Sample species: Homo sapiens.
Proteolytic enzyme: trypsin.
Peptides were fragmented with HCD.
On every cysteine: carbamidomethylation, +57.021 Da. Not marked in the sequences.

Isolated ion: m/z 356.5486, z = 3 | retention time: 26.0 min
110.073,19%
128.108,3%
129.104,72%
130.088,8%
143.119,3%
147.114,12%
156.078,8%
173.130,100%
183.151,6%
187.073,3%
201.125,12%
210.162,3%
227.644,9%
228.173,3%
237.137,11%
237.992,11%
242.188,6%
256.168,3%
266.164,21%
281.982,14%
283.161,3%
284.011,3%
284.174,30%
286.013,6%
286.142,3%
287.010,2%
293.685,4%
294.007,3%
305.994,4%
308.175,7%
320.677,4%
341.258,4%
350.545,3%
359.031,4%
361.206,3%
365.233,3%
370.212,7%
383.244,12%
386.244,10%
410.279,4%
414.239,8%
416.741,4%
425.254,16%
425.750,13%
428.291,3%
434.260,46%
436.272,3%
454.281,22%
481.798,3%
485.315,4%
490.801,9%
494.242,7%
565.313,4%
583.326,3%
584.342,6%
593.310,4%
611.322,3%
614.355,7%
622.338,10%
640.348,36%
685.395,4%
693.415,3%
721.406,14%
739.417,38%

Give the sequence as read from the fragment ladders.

A neutral mass of 1066.624 Da follows from the precursor at m/z 356.5486 with charge 3+.

Reading the y ions from the C-terminus, with water plus a proton (19.018) as the start:
y1 147.114: +128.096 = K
y2 284.174: +137.060 = H
y3 383.244: +99.070 = V
y4 454.281: +71.037 = A
y5 583.326: +129.045 = E
y6 640.348: +57.022 = G
y7 739.417: +99.069 = V
From the last y ion to the intact peptide (MH+): 328.21 = a gap that this step does not resolve

b-ion series, N-terminus onward, starting at 1.007 (a proton):
b2 201.125: +200.118 = a mass that would fit L/I + S, or T + V
b4 428.291: +227.166 = a mass that would fit K + V
b5 485.315: +57.024 = G
b6 614.355: +129.040 = E
b7 685.395: +71.040 = A
The last b ion falls 364.23 short of MH+ minus water, which corresponds to a gap that this step does not resolve

The complement of y 739.417 lies 128.10 from b 201.125: K

Combined: <gap 200.118>KVGEAVHK. These steps give only the mass of each gap.

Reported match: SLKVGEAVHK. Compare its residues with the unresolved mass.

SL weighs 200.116, for the gap of 200.118.
Total: 1066.613 Da calculated, 1066.624 Da from the precursor.

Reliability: confident
Peak identities: 110.073 = imm H; 129.104 = y1-H2O+; 130.088 = y1-NH3+; 147.114 = y1+; 173.130 = a2+; 187.073 = GE internal; 201.125 = b2+; 227.644 = y4++; 228.173 = KV internal; 237.137 = VH internal; 242.188 = LK internal; 266.164 = y2-H2O+; 283.161 = y5-H2O++; 284.174 = y2+; 286.142 = VGE internal; 308.175 = AVH internal; 320.677 = y6++; 341.258 = LKV internal; 350.545 = parent-H2O+++; 361.206 = y7-H2O++; 365.233 = y3-H2O+; 370.212 = y7++; 383.244 = y3+; 410.279 = b4-H2O+; 414.239 = KVGE internal; 425.254 = y8-H2O++; 425.750 = y8-NH3++; 428.291 = b4+; 434.260 = y8++; 436.272 = y4-H2O+; 454.281 = y4+; 481.798 = y9-H2O++; 485.315 = b5+; 490.801 = y9++; 565.313 = y5-H2O+; 583.326 = y5+; 614.355 = b6+; 622.338 = y6-H2O+; 640.348 = y6+; 685.395 = b7+; 721.406 = y7-H2O+; 739.417 = y7+